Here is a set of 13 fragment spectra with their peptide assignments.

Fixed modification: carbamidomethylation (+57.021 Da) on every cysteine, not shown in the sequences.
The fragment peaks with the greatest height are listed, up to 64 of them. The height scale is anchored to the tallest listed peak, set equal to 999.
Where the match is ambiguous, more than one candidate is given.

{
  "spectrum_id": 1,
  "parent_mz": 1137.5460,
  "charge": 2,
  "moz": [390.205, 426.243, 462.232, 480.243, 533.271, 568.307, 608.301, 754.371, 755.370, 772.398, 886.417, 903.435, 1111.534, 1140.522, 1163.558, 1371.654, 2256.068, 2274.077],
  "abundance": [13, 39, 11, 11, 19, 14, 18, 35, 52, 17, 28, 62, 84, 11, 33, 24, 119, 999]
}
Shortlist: {"QGPLTAGFMPYPPYPACPPGR": 0.90}
Calculated monoisotopic mass: 2273.0762 Da
Intensity explained: 89%
Protein match: Ciliary microtubule inner protein 2A (Cimip2a, Q9D4K5)
Organism: Mus musculus
Observed mass: 2273.077 Da
What each peak is: 426.243 is y4, 480.243 is b5-NH3, 568.307 is b6, 608.301 is b7-NH3, 754.371 is y7, 755.370 is b8-NH3, 772.398 is b8, 886.417 is b9-NH3, 903.435 is b9, 1111.534 is y10, 1163.558 is b11, 1371.654 is y12, 2274.077 is precursor

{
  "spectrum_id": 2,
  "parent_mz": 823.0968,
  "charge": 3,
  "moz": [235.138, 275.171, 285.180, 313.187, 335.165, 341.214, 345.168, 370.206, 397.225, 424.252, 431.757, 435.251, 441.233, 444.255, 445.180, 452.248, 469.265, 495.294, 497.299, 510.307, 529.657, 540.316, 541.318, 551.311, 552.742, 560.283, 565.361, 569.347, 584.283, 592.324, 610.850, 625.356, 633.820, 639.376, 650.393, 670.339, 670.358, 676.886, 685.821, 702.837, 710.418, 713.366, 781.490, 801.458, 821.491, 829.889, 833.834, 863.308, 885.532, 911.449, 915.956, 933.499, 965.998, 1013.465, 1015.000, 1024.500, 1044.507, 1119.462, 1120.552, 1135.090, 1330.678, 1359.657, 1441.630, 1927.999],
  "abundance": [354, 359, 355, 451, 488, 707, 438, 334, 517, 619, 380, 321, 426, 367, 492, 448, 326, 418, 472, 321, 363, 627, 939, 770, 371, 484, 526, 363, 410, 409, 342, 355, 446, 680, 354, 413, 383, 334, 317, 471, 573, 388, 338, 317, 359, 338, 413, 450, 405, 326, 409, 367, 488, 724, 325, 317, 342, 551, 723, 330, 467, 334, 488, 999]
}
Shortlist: {"AQLGAVVAVASSFFCASLFSAVHK": 0.90}
Calculated monoisotopic mass: 2466.2730 Da
Intensity explained: 23%
Protein match: Erlin-2 (Erlin2, Q8BFZ9)
Organism: Mus musculus
Observed mass: 2466.269 Da
What each peak is: 313.187 is b3, 370.206 is b4, 540.316 is b6, 541.318 is y5, 560.283 is y10++, 633.820 is y11++, 639.376 is b7, 670.358 is y6-H2O, 710.418 is b8, 801.458 is y7, 829.889 is y15++, 1927.999 is y18

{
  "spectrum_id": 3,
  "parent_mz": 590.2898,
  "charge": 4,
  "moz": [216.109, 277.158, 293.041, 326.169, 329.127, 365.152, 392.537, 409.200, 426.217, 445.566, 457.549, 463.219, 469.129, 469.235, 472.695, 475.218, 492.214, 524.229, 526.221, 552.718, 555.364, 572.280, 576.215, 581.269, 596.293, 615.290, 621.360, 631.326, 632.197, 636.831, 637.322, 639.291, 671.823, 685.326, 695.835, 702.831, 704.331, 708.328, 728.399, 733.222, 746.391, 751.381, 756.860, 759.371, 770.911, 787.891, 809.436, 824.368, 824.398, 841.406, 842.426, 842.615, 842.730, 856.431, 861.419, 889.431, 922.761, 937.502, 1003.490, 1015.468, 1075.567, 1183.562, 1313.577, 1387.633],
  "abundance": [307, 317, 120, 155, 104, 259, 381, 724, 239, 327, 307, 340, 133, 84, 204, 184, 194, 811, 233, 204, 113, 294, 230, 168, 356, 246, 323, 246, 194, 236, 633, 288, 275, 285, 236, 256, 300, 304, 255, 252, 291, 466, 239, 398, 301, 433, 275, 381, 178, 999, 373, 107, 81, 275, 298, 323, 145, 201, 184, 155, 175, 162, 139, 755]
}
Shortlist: {"KVDTHGWLHTNDLGFLDFDK": 0.90}
Calculated monoisotopic mass: 2357.1440 Da
Intensity explained: 35%
Protein match: long-chain-fatty-acid--CoA ligase (Acsbg3, Q08EE8)
Organism: Mus musculus
Observed mass: 2357.130 Da
What each peak is: 326.169 is b3-NH3, 392.537 is b10+++, 469.235 is y8-NH3++, 524.229 is y4, 637.322 is y5, 702.831 is b12++, 759.371 is b13++, 787.891 is b14++, 824.368 is y7-NH3, 824.398 is b7, 841.406 is y7, 861.419 is b15++, 889.431 is y15++, 937.502 is b8, 1183.562 is y10, 1387.633 is b12-NH3

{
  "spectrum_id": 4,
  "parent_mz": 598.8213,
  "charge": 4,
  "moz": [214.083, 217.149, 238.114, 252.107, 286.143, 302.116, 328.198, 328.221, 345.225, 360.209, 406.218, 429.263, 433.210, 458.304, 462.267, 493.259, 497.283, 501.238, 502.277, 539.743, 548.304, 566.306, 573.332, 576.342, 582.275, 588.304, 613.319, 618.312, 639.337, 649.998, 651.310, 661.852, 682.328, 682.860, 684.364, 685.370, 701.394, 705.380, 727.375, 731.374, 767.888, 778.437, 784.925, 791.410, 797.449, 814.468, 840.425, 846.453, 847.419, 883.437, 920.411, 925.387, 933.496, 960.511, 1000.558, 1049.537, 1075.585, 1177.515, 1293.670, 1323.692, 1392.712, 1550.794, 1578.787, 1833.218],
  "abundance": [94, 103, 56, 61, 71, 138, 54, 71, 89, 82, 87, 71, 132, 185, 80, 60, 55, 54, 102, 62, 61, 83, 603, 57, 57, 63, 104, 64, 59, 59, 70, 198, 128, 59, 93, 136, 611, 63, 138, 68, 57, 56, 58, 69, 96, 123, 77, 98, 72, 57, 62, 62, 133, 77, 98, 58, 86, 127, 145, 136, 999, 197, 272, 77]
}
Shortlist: {"MSTLLIHHPQYAWLQDLGLR": 0.90}
Calculated monoisotopic mass: 2391.2522 Da
Intensity explained: 52%
Protein match: Alpha-aminoadipic semialdehyde dehydrogenase (Aldh7a1, Q9DBF1)
Organism: Mus musculus
Observed mass: 2391.256 Da
What each peak is: 302.116 is b3-H2O, 328.198 is y3-NH3, 328.221 is internal-TLL, 345.225 is y3, 433.210 is b4, 458.304 is y4, 573.332 is y5, 684.364 is y6-NH3, 701.394 is y6, 778.437 is b7-H2O, 797.449 is y7-NH3, 814.468 is y7, 846.453 is b14++, 933.496 is b8, 1000.558 is y8, 1392.712 is b12, 1550.794 is a13, 1578.787 is b13

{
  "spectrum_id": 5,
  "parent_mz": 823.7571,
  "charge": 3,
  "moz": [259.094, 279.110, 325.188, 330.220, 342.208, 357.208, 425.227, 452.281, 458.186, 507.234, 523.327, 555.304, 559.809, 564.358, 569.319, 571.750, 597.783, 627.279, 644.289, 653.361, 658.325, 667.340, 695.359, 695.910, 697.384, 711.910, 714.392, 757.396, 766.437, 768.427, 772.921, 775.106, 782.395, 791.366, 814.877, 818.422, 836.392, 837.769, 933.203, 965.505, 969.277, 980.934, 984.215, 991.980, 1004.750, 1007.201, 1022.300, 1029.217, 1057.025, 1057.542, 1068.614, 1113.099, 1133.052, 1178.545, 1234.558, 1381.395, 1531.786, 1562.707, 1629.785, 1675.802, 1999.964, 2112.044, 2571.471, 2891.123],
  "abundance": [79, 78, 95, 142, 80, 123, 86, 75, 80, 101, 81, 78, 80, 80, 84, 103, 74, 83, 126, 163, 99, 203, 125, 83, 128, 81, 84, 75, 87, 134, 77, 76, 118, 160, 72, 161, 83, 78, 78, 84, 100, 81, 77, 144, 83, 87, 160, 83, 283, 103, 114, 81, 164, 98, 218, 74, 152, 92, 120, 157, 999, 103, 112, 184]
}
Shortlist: {"SVGLLPNLLEQAGSEGIFAHCTR": 0.90}
Calculated monoisotopic mass: 2468.2482 Da
Intensity explained: 33%
Protein match: Predicted gene 5901 (Gm5901, D3YVJ1)
Organism: Mus musculus
Observed mass: 2468.249 Da
What each peak is: 325.188 is internal-LPN, 357.208 is b4, 452.281 is b5-H2O, 627.279 is y5-NH3, 644.289 is y5, 791.366 is y6, 991.980 is y18-NH3++, 1057.025 is y19++, 1234.558 is y11, 1562.707 is y14, 1675.802 is y15, 1999.964 is y18

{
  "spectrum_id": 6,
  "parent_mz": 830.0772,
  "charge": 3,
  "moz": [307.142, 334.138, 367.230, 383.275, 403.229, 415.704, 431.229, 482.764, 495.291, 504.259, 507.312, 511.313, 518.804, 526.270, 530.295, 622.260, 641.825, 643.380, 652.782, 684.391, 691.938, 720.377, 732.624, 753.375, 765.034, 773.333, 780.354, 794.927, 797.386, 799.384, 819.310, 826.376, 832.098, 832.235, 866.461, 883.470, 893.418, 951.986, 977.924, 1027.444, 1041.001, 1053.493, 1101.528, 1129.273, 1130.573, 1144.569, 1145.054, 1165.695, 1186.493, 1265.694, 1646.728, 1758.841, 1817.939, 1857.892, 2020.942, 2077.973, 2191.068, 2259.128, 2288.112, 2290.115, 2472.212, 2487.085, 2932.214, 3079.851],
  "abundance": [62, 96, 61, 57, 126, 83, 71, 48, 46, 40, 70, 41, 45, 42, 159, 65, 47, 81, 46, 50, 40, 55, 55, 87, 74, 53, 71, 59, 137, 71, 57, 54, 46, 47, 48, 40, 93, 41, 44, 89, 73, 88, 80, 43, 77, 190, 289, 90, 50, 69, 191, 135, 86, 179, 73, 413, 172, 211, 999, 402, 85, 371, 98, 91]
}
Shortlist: {"VTPLGYVLPSHVTEEMLWECK": 0.90}
Calculated monoisotopic mass: 2487.2178 Da
Intensity explained: 36%
Protein match: Transcriptional regulator QRICH1 (Qrich1, Q3UA37)
Organism: Mus musculus
Observed mass: 2487.210 Da
What each peak is: 307.142 is y2, 431.229 is internal-PLGY, 530.295 is internal-PLGYV, 622.260 is y4, 643.380 is internal-PLGYVL, 1144.569 is y19++, 1758.841 is y14, 1857.892 is y15, 2020.942 is y16, 2077.973 is y17, 2191.068 is y18, 2288.112 is y19

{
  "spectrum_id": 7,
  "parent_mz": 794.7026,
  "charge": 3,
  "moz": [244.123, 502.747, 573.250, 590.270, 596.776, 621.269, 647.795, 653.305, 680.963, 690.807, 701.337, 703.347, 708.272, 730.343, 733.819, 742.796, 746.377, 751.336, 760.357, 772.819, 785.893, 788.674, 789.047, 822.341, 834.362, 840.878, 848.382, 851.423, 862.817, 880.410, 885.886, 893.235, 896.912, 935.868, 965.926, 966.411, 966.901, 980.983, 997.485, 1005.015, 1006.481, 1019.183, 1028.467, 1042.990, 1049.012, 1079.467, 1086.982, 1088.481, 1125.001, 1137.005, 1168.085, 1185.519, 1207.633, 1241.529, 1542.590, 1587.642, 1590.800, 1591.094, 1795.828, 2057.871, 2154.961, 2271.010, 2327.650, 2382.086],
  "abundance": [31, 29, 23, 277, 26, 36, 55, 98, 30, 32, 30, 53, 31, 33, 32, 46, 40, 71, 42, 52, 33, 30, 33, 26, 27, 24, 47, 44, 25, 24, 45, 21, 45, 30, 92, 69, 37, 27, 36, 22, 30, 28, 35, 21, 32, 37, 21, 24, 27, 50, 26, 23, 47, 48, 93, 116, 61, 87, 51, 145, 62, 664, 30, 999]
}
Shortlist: {"IPLQCPAHSHYTNCLPACSR": 0.90}
Calculated monoisotopic mass: 2381.0827 Da
Intensity explained: 38%
Observed mass: 2381.086 Da
What each peak is: 502.747 is b9++, 573.250 is y5-NH3, 590.270 is y5, 621.269 is y10++, 703.347 is y6, 751.336 is b13-H2O++, 760.357 is b13++, 885.886 is y15++, 896.912 is b15++, 1241.529 is y10, 2154.961 is y18-NH3, 2382.086 is precursor

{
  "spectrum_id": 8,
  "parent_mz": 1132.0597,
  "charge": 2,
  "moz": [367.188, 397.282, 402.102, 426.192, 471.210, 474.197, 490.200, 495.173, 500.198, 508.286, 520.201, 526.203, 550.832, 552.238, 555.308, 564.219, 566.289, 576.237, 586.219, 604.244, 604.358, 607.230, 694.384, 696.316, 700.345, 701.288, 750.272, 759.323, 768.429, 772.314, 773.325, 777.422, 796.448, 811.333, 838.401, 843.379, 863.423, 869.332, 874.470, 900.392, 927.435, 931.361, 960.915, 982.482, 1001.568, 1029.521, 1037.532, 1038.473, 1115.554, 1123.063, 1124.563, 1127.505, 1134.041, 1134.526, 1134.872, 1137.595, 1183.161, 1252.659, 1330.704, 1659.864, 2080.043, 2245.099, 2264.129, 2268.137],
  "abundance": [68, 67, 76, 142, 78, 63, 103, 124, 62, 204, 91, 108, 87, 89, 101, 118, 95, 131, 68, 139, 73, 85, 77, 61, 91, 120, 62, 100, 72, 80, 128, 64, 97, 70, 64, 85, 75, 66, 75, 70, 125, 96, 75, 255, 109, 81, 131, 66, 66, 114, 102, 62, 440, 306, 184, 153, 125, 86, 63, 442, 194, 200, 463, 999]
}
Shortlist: {"DAICGSPAAGLNVGNATSVVFSR": 0.90}
Calculated monoisotopic mass: 2262.1063 Da
Intensity explained: 20%
Protein match: Cilia- and flagella-associated protein 52 (Cfap52, Q5F201)
Organism: Mus musculus
Observed mass: 2262.105 Da
What each peak is: 508.286 is y4, 586.219 is b6-H2O, 604.244 is b6, 694.384 is y6, 701.288 is b7, 777.422 is y7-H2O, 900.392 is b10, 982.482 is y20++, 1037.532 is y10, 1123.063 is precursor-H2O++, 1127.505 is b12, 1659.864 is y17

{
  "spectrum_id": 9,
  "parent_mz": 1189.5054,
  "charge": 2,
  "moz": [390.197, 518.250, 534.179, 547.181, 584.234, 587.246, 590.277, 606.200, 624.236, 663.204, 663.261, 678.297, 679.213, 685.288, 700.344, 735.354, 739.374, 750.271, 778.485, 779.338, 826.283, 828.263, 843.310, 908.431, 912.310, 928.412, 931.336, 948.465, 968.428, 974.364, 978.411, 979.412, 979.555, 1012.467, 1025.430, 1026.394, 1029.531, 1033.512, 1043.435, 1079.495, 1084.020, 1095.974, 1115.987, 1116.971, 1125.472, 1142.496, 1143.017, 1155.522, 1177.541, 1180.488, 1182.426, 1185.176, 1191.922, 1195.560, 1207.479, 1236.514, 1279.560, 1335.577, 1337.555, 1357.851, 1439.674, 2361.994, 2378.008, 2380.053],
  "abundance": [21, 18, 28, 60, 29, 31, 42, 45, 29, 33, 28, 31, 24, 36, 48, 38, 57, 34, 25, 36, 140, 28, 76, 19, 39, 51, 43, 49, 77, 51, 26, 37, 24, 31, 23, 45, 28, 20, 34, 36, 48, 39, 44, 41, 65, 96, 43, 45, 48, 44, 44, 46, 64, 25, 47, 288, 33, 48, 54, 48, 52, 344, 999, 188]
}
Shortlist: {"FSCNNGYSLVGPESSTCQADGK": 0.90}
Calculated monoisotopic mass: 2376.9951 Da
Intensity explained: 48%
Protein match: Sushi domain-containing protein 2 (Susd2, Q9DBX3)
Organism: Mus musculus
Observed mass: 2376.996 Da
What each peak is: 390.197 is y4, 518.250 is y5, 606.200 is b5-NH3, 678.297 is y6, 779.338 is y7, 826.283 is b7-NH3, 843.310 is b7, 1025.430 is b9-H2O, 1026.394 is b9-NH3, 1043.435 is b9, 1115.987 is y21++, 1125.472 is b10-NH3, 1142.496 is b10, 1180.488 is precursor-H2O++, 1236.514 is y12, 1279.560 is b12-NH3, 1335.577 is y13, 2378.008 is precursor

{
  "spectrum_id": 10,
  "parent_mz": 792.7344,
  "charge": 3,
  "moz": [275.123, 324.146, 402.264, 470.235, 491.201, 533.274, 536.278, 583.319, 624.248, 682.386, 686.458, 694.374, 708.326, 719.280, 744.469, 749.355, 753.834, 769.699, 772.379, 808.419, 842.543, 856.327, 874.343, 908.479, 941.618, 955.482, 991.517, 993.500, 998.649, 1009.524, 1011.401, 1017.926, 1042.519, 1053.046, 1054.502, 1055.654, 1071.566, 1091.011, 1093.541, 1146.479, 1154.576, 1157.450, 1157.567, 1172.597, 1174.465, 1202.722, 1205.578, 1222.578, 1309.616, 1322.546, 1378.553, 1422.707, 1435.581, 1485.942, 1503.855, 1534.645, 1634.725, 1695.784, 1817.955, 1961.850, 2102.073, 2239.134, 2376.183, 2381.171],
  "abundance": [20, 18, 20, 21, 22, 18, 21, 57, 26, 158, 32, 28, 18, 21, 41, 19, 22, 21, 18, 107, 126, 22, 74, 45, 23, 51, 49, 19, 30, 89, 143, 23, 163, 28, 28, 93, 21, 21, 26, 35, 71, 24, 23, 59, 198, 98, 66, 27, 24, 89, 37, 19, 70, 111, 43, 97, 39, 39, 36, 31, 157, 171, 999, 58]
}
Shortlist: {"HHSDFYSHYFGGVVGTVLVVR": 0.99}
Calculated monoisotopic mass: 2375.1811 Da
Intensity explained: 59%
Protein match: Amine oxidase [copper-containing] 3 (Aoc3, O70423)
Organism: Mus musculus
Observed mass: 2375.181 Da
What each peak is: 275.123 is b2, 624.248 is b5, 686.458 is y6, 842.543 is y8, 856.327 is b7-H2O, 874.343 is b7, 941.618 is y9, 998.649 is y10, 1011.401 is b8, 1042.519 is y19-H2O++, 1055.654 is y11, 1146.479 is a9, 1174.465 is b9, 1202.722 is y12, 1378.553 is b11, 1435.581 is b12, 1534.645 is b13, 2102.073 is y19, 2239.134 is y20, 2376.183 is precursor

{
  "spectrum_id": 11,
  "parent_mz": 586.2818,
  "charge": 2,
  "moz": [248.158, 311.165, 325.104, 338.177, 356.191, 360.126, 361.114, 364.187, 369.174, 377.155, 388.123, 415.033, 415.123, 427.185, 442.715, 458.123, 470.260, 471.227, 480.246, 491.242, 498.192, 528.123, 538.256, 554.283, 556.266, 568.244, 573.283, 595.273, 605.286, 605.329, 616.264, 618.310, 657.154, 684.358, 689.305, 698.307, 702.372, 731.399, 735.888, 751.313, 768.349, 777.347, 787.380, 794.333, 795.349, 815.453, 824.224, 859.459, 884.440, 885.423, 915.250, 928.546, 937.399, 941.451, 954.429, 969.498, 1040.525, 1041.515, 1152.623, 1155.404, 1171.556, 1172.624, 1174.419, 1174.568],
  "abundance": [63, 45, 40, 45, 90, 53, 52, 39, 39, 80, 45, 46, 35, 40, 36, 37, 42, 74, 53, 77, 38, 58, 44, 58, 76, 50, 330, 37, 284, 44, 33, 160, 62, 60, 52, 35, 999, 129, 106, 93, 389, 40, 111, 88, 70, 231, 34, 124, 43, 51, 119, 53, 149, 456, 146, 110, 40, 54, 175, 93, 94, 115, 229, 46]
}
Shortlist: {"MVGPVDPEEAK": 0.99}
Calculated monoisotopic mass: 1170.5591 Da
Intensity explained: 21%
Protein match: Thioredoxin domain-containing protein 3 (Nme8, Q715T0)
Organism: Mus musculus
Observed mass: 1170.549 Da
What each peak is: 442.715 is y8++, 471.227 is y9++, 556.266 is y5-NH3, 573.283 is y5, 787.380 is y7, 884.440 is y8, 941.451 is y9, 954.429 is b9, 1040.525 is y10, 1171.556 is precursor

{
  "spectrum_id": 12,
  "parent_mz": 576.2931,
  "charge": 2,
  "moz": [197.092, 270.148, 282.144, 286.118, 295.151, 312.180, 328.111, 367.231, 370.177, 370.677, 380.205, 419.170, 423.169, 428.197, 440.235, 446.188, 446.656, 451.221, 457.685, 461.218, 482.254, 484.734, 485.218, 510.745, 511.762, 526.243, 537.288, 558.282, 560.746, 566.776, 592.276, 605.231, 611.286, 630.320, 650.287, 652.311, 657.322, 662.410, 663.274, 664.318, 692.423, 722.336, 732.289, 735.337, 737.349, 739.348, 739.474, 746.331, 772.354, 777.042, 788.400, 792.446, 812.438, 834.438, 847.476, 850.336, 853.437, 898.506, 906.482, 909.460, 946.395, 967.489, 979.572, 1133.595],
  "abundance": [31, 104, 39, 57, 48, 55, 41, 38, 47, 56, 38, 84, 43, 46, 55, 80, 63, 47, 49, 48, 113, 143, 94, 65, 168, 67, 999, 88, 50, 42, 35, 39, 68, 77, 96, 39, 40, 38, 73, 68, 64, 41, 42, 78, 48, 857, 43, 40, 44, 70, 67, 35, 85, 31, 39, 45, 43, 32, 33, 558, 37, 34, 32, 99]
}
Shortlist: {"EIGISDPQHR": 0.99}
Calculated monoisotopic mass: 1150.5731 Da
Intensity explained: 47%
Observed mass: 1150.572 Da
What each peak is: 282.144 is b3-H2O, 295.151 is y2-NH3, 312.180 is y2, 370.177 is y6++, 440.235 is y3, 482.254 is b5-H2O, 537.288 is y4, 652.311 is y5, 739.348 is y6, 909.460 is y8

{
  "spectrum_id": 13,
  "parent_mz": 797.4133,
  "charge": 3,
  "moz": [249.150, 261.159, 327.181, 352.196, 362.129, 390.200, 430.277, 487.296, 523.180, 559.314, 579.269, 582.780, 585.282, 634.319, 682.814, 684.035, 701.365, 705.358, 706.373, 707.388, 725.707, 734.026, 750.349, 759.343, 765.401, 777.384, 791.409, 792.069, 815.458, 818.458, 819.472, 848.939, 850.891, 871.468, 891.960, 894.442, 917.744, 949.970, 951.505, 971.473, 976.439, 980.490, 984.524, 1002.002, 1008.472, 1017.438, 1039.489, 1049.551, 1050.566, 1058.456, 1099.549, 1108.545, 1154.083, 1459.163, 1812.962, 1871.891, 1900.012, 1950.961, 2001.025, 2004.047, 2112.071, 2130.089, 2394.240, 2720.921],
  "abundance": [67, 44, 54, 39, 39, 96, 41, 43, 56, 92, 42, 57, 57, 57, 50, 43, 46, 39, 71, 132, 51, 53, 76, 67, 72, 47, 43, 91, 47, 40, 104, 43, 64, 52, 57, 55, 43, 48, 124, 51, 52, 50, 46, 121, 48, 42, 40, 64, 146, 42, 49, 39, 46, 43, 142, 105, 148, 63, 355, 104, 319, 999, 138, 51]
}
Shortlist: {"FIETSATLQHNVTELFEGVVR": 0.99}
Calculated monoisotopic mass: 2389.2278 Da
Intensity explained: 47%
Protein match: GTP-binding protein REM 1 (Rem1, O35929)
Organism: Mus musculus
Observed mass: 2389.218 Da
What each peak is: 261.159 is b2, 390.200 is b3, 430.277 is y4, 559.314 is y5, 777.384 is b14-H2O++, 791.409 is precursor-H2O+++, 819.472 is y7, 871.468 is y15++, 1049.551 is y9, 1099.549 is b20-H2O++, 1108.545 is b20++, 1812.962 is y16, 1900.012 is y17, 2001.025 is y18, 2112.071 is y19-H2O, 2130.089 is y19

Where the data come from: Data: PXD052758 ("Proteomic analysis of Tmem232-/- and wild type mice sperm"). Species sampled: Mus musculus. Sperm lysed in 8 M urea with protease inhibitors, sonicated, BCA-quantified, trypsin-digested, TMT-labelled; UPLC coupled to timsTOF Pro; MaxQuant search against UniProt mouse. Digest: trypsin. Data acquired on timsTOF Pro. Processing: isotope clusters collapsed and converted to charge 1; other peaks left as measured.